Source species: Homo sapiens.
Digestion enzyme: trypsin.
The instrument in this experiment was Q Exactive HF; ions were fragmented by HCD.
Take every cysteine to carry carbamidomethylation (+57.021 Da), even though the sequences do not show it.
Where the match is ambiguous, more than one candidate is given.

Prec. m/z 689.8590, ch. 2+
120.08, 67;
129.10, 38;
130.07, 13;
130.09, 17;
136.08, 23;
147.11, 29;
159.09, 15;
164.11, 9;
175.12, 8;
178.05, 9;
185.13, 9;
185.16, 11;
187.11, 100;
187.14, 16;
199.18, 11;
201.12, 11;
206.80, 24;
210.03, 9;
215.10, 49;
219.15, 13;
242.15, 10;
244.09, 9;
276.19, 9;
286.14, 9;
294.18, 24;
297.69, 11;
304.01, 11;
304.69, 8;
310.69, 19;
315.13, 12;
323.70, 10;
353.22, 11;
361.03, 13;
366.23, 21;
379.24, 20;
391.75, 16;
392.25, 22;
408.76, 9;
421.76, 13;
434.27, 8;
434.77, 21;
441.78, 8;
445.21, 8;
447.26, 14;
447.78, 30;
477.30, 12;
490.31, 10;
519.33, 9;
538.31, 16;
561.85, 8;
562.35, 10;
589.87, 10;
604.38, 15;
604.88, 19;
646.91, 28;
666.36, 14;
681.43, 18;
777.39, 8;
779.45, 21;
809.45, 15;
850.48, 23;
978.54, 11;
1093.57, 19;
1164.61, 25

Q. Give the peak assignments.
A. 147.11: y1 +K; 294.18: y2 +F; 538.31: y4 +ML; 666.36: y5 +Q; 779.45: y6 +L; 850.48: y7 +A; 978.54: y8 +Q; 1093.57: y9 +D; 1164.61: y10 +A; 215.10: b2 +DV; 286.14: b3 +A; 129.10: y1-H2O; 130.09: y1-NH3; 187.11: a2; 315.13: internal ADQ; 120.08: immonium F

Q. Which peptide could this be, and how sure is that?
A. {"DVADQALQMLFK": "very strong, 99%"}

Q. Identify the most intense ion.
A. The identity of the m/z 187.11 peak is a2: the first 2 residues (DV), charge 1+, minus CO.

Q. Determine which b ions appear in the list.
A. b2 and b3.